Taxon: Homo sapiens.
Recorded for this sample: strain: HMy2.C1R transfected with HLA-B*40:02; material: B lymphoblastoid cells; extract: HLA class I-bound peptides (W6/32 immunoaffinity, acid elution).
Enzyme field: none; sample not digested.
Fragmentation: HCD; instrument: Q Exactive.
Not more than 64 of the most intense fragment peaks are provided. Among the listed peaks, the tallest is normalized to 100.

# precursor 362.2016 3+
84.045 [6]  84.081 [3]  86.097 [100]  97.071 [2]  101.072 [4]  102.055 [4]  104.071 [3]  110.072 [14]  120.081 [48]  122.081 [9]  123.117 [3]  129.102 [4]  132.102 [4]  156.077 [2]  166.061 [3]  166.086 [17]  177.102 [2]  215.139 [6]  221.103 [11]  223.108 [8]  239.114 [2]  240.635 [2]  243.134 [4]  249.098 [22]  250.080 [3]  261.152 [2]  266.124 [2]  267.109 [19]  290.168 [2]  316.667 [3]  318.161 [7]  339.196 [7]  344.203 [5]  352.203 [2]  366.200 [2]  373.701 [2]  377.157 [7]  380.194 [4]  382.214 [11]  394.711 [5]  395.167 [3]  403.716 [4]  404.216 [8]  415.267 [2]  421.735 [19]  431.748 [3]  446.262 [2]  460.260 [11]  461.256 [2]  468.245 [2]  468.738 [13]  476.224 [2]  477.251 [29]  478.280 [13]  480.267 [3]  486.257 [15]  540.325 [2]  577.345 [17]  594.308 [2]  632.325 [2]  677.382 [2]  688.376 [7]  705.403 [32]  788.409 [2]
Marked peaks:
166.086: y1 +F
223.108: y2 +G
478.280: y4 +RV
577.345: y5 +V
705.403: y6 +Q
421.735: y7++ +H
486.257: y8++ +E
243.134: b2 +LE
380.194: b3 +H
382.214: b6++ +QVR
431.748: b7++ +V
460.260: b8++ +G
688.376: y6-NH3
477.251: y8-H2O++
373.701: b6-NH3++
215.139: a2
239.114: int. EH-CO
249.098: int. EH-H2O
266.124: int. HQ
267.109: int. EH
377.157: int. EHQ-H2O
395.167: int. EHQ
84.045: E-H2O immonium
86.097: L/I immonium
101.072: Q immonium
102.055: E immonium
110.072: H immonium
120.081: F immonium
Peptide call: LEHQVRVGF, high, 99%
Mods: none; Calculated mass: 1083.5825 Da; Share of listed intensity explained: 76%; Bonds covered: 8 of 8; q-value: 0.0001; Protein match: Phospholipase ABHD3 (ABHD3, Q8WU67); Position in protein: 19-27; Species: Homo sapiens; Measured neutral mass: 1083.583 Da